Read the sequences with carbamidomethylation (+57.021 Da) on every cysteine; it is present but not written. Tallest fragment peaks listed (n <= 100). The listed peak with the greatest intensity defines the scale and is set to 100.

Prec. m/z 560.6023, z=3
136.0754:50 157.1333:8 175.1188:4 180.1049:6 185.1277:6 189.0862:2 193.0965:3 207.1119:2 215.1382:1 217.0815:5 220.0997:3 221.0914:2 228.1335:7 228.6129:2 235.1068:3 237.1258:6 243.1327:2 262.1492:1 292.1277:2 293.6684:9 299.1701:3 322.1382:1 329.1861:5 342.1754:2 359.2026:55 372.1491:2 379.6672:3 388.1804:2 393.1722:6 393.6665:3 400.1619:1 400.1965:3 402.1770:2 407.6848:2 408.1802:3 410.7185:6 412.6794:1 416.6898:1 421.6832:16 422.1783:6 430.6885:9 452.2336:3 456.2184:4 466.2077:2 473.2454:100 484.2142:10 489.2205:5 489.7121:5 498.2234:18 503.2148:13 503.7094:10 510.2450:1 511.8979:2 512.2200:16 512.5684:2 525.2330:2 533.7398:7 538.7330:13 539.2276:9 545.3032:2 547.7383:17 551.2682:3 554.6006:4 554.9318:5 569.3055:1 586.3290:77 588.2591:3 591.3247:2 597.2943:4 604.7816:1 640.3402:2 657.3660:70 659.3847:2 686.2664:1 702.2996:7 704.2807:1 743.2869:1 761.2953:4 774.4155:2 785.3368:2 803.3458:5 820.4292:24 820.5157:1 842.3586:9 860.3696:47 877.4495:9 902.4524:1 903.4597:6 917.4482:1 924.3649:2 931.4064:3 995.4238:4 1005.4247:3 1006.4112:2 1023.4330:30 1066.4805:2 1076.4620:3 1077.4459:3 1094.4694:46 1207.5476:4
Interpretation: VYHGMNTGYAINPSR [near certain]
Mods: none
Molecular formula: C73H110N22O22S
Theoretical neutral mass: 1678.7886 Da
Precursor mass error: -2.1 ppm
Intensity explained: 86%
Bonds covered: 11 of 14
Precursor neutral mass: 1678.785 Da
Order not fixed by the main ion series: V1-H3, G4-M5
Ions assigned:
* 473.2454 = y4
* 586.3290 = y5
* 657.3660 = y6
* 359.2026 = y3
* 136.0754 = Imm-Y
* 860.3696 = b8
* 1094.4694 = b10
* 1023.4330 = b9
* 820.4292 = y7
* 547.7383 = b10^2+
* 421.6832 = b8-H2O^2+
* 512.2200 = b9^2+
* 503.2148 = b9-H2O^2+
* 538.7330 = b10-H2O^2+
* 503.7094 = b9-NH3^2+
* 539.2276 = b10-NH3^2+
* 877.4495 = y8
* 842.3586 = b8-H2O
* 293.6684 = y5^2+
* 430.6885 = b8^2+
* 157.1333 = int(AI-CO)
* 702.2996 = b6
* 228.1335 = int(IN)
* 422.1783 = b8-NH3^2+
* 410.7185 = y7^2+
* 180.1049 = y3^2+
* 393.1722 = b7-H2O^2+
* 185.1277 = int(AI)
* 237.1258 = y4^2+
* 554.9318 = parent-NH3^3+
* 803.3458 = b7
* 329.1861 = y6^2+
* 1207.5476 = b11
* 175.1188 = y1
* 456.2184 = y4-NH3
* 554.6006 = parent-H2O^3+
* 588.2591 = b5
* 1077.4459 = b10-NH3
* 193.0965 = int(GY-CO)
* 299.1701 = int(AIN)
* 1076.4620 = b10-H2O
* 400.1965 = b3
* 393.6665 = b7-NH3^2+
* 235.1068 = int(YA)
* 1005.4247 = b9-H2O
* 1006.4112 = b9-NH3
* 785.3368 = b7-H2O
* 228.6129 = y4-NH3^2+
* 342.1754 = y3-NH3
* 402.1770 = b7^2+
* 207.1119 = int(YA-CO)
* 640.3402 = y6-NH3
* 292.1277 = int(GYA)
* 221.0914 = int(GY)
* 1066.4805 = a10
* 262.1492 = y2
* 569.3055 = y5-NH3
* 322.1382 = int(TGY)

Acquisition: The sample: run type: standard. The data were collected using HCD fragmentation. No biological sample was used; the peptides were synthesised.